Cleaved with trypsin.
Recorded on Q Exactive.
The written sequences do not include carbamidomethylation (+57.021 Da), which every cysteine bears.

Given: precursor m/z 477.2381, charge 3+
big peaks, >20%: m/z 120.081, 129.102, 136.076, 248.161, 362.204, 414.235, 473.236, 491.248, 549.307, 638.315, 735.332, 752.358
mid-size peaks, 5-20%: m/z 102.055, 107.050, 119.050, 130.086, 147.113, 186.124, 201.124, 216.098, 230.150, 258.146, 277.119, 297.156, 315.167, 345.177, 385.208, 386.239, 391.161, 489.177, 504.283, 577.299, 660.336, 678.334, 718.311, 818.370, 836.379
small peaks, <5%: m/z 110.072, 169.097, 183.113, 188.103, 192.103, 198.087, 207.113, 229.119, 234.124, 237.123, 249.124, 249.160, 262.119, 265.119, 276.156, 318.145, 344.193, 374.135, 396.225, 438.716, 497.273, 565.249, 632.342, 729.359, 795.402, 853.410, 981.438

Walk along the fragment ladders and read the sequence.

Precursor (3+) at m/z 477.2381: neutral mass 1428.692 Da.

The y ladder begins at 19.018 (water plus a proton) and is read from the C-terminus:
y1 147.113: +128.095 = K
y2 248.161: +101.048 = T
y3 362.204: +114.043 = N
y4 491.248: +129.044 = E
y5 638.315: +147.067 = F
y6 752.358: +114.043 = N
y7 853.410: +101.052 = T
Gap between the last y ion and the whole peptide (MH+): 576.29 = a gap that this step does not resolve

Take a proton (1.007) as the start and read the b series from the N-terminus:
b2 186.124: +185.117 = a gap that fits G + K (order open)
b3 315.167: +129.043 = E
b4 414.235: +99.068 = V
b5 577.299: +163.064 = Y

These singly charged ions give only part of the sequence: [gap 185.117]EVYTNFENTK.

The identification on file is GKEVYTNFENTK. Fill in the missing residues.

185.117: GK, 185.116 by calculation
Peptide mass: 1428.689 Da (calculated).

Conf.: very high
Assigned peaks:
mz,ion
147.113,y1 +K
248.161,y2 +T
362.204,y3 +N
491.248,y4 +E
638.315,y5 +F
752.358,y6 +N
853.410,y7 +T
186.124,b2 +GK
315.167,b3 +E
414.235,b4 +V
577.299,b5 +Y
129.102,y1-H2O
130.086,y1-NH3
230.150,y2-H2O
344.193,y3-H2O
345.177,y3-NH3
473.236,y4-H2O
237.123,y4-H2O²⁺
735.332,y6-NH3
836.379,y7-NH3
169.097,b2-NH3
297.156,b3-H2O
396.225,b4-H2O
660.336,b6-H2O
386.239,a4
549.307,a5
188.103,TN-CO internal
198.087,TN-H2O internal
201.124,EV-CO internal
216.098,TN internal
229.119,EV internal
234.124,NF-CO internal
249.124,FE-CO internal
258.146,KE internal
262.119,NF internal
265.119,YT internal
277.119,FE internal
391.161,NFE internal
102.055,imm(E)
120.081,imm(F)
136.076,imm(Y)